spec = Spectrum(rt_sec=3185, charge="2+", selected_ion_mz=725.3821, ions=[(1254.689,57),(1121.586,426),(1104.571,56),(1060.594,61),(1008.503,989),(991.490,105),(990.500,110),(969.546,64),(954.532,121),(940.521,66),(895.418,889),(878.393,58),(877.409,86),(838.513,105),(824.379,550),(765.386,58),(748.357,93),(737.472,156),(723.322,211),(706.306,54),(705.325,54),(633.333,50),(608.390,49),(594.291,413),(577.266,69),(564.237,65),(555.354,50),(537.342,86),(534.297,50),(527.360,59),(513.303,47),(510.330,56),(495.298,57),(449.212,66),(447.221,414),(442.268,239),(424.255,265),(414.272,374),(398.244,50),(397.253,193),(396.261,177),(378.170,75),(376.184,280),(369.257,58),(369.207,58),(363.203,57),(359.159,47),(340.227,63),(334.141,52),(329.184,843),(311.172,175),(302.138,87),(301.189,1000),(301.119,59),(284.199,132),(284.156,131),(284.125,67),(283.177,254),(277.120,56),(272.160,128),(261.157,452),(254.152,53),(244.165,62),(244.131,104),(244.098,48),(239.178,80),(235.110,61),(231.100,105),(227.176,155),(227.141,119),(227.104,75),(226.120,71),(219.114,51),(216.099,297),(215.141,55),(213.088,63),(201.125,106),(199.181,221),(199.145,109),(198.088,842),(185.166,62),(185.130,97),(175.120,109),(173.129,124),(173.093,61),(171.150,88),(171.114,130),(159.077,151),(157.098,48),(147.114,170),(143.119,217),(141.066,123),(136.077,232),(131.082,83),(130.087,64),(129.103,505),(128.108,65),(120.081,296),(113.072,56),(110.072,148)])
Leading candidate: GTGLILATEFADNK (99%)
Chemical formula: C64H104N16O22
Theoretical neutral mass: 1448.7511 Da
Mass error: -1.0 ppm
Explained intensity: 74%
Precursor neutral mass: 1448.750 Da
Order taken from the database: G1-T2, T8-E9
Peak assignments: 120.081 [immonium F] | 129.103 [y1-18] | 130.087 [y1-17] | 131.082 [a2] | 141.066 [b2-18] | 143.119 [internal-GL-28] | 147.114 [y1] | 159.077 [b2] | 171.114 [internal-GL] | 173.093 [internal-AT] | 185.130 [internal-LA] | 198.088 [b3-18] | 199.181 [internal-LI-28] | 213.088 [internal-TE-18] | 216.099 [b3] | 219.114 [internal-FA] | 227.176 [internal-LI] | 231.100 [internal-TE] | 244.131 [y2-17] | 254.152 [internal-TGL-18] | 261.157 [y2] | 272.160 [internal-TGL] | 277.120 [internal-EF] | 284.125 [internal-ATE-18] | 284.199 [internal-GLI] | 301.189 [a4] | 302.138 [internal-ATE] | 311.172 [b4-18] | 329.184 [b4] | 334.141 [internal-FAD] | 359.159 [y3-17] | 376.184 [y3] | 378.170 [internal-TEF] | 414.272 [a5] | 424.255 [b5-18] | 442.268 [b5] | 447.221 [y4] | 527.360 [a6] | 537.342 [b6-18] | 555.354 [b6] | 577.266 [y5-17] | 594.291 [y5] | 705.325 [y6-18] | 706.306 [y6-17] | 824.379 [y7] | 877.409 [y8-18] | 878.393 [y8-17] | 895.418 [y8] | 990.500 [y9-18] | 1008.503 [y9] | 1104.571 [y10-17] | 1121.586 [y10]

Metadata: The peptides come from proteins digested with trypsin. The fragments were produced by HCD.